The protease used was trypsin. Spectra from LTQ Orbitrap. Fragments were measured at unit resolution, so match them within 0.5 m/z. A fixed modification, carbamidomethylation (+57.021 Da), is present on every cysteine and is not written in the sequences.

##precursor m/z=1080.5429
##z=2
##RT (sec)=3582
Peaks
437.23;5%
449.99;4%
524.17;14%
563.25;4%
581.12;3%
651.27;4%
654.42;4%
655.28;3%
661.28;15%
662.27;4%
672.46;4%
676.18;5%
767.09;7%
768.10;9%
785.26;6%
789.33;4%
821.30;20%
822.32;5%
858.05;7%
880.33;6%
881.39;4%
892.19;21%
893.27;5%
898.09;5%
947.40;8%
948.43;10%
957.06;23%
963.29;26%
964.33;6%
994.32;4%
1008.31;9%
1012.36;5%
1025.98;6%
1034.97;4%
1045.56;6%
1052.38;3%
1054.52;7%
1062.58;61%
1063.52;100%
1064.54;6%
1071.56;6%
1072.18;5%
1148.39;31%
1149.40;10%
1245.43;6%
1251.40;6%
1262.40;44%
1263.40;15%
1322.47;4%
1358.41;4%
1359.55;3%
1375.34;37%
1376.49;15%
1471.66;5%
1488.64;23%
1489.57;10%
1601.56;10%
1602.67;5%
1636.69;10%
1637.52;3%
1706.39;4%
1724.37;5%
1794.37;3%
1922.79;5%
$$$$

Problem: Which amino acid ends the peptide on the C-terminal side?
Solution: R, that is, arginine.

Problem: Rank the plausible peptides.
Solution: CSPTLLLLNGQAACHSAQGR(+6.02) 99%

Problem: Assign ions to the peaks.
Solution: 437.23 [y4] | 524.17 [y5 +S] | 661.28 [y6 +H] | 821.30 [y7 +C] | 892.19 [y8 +A] | 963.29 [y9 +A] | 1148.39 [y11 +GQ] | 1262.40 [y12 +N] | 1375.34 [y13 +L] | 1488.64 [y14 +L] | 1601.56 [y15 +L] | 858.05 [y16 2+ +L] | 957.06 [y18 2+ +PT] | 785.26 [b7] | 1012.36 [b9 +LN] | 1636.69 [b15] | 1922.79 [b18 +SAQ] | 1245.43 [y12-NH3] | 1358.41 [y13-NH3] | 880.33 [b8-H2O] | 994.32 [b9-H2O] | 1052.38 [b10-NH3] | 1322.47 [b13-NH3] | 1071.56 [prec-H2O 2+] | 662.27 [y6 isotope] | 822.32 [y7 isotope] | 893.27 [y8 isotope] | 964.33 [y9 isotope] | 1149.40 [y11 isotope] | 1263.40 [y12 isotope] | 1359.55 [y13-NH3 isotope] | 1376.49 [y13 isotope] | 1489.57 [y14 isotope] | 1602.67 [y15 isotope] | 1637.52 [b15 isotope]

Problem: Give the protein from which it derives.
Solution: Coatomer subunit epsilon (Cope, O89079), residues 212 to 231.

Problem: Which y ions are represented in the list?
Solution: y4, y5, y6, y7, y8, y9, y11, y12, y13, y14, y15, y16 and y18.